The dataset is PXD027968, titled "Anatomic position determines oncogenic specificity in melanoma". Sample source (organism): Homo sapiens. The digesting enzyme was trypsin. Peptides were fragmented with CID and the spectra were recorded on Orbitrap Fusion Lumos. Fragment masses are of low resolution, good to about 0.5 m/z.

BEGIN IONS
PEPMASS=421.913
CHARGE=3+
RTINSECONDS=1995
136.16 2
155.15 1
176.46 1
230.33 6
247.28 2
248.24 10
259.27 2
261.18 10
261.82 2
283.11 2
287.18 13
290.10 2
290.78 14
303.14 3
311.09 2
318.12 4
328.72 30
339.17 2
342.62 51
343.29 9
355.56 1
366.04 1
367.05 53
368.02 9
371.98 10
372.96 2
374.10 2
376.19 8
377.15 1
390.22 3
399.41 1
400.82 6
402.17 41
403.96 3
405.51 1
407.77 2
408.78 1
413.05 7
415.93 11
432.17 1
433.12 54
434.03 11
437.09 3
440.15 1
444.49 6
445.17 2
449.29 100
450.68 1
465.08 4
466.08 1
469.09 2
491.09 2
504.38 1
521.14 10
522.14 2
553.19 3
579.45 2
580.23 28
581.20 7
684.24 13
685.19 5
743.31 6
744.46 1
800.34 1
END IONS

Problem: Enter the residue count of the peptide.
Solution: Its length is 7 residues.

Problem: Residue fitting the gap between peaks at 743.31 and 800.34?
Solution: For a gap of 57.03, the match is glycine (G), with residue mass 57.02.

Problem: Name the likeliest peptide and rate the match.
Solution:
1. (+229.16)-HPGYFGK(+229.16) | high, 99%

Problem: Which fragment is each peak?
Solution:
376.19,y1
433.12,y2
580.23,y3
290.78,y3 2+
743.31,y4
371.98,y4 2+
800.34,y5
400.82,y5 2+
449.29,y6 2+
367.05,b1
521.14,b3
261.18,b3 2+
684.24,b4
342.62,b4 2+
368.02,b1 iso1
377.15,y1 iso1
434.03,y2 iso1
522.14,b3 iso1
581.20,y3 iso1
685.19,b4 iso1
744.46,y4 iso1

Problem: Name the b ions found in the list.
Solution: b1, b3 and b4.

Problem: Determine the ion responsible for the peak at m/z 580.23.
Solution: Ion y3 is the peak at m/z 580.23: the last 3 residues (FGK), charge 1+.

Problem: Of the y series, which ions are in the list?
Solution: y1, y2, y3, y4, y5 and y6.

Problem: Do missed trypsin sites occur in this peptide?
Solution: None present.